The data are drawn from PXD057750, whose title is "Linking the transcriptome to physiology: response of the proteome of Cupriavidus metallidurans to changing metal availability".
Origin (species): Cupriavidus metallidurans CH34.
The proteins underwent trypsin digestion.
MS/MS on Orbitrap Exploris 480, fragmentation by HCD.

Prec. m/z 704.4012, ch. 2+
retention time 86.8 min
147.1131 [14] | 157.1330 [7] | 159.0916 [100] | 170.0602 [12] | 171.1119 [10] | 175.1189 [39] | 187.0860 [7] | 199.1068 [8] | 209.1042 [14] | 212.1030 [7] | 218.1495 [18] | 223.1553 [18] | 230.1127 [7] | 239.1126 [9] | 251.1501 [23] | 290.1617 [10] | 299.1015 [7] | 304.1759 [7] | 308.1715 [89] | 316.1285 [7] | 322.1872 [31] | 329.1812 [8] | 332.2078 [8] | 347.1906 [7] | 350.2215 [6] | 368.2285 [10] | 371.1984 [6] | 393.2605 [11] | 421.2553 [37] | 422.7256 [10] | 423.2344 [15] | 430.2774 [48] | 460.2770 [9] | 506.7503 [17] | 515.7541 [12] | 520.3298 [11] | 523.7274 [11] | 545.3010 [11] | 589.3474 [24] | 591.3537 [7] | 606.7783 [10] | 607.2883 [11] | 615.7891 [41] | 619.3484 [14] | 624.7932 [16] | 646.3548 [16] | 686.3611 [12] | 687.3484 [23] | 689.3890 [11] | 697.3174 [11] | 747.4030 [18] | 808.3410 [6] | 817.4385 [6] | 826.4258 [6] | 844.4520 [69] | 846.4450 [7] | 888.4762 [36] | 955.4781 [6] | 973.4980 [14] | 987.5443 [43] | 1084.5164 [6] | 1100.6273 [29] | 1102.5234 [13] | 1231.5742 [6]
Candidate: VAHLVAQTQLEAK
Confidence in the match: 0.99
Not ruled out: none in contention
Elemental formula: C62H106N18O19; Precursor error: -0.2 ppm; Bonds covered: 10 of 12; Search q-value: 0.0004; Source protein: Histone-like DNA-binding protein (Rmet_4742, Q1LE22); Organism: Cupriavidus metallidurans; Neutral mass: 1406.788 Da; Peptide ends: one end was not made by the enzyme
Assigned peaks: y1 at 147.1131, y2 at 218.1495, y3 at 347.1906, y4 at 460.2770, y6 at 689.3890, y7 at 817.4385, y8 at 888.4762, y9 at 987.5443, y10 at 1100.6273, y11 2+ at 619.3484, b2 at 171.1119, b3 at 308.1715, b4 at 421.2553, b5 at 520.3298, b6 at 591.3537, y3-H2O at 329.1812, y12-NH3 2+ at 646.3548, b3-H2O at 290.1617, a4 at 393.2605, int(AHL) at 322.1872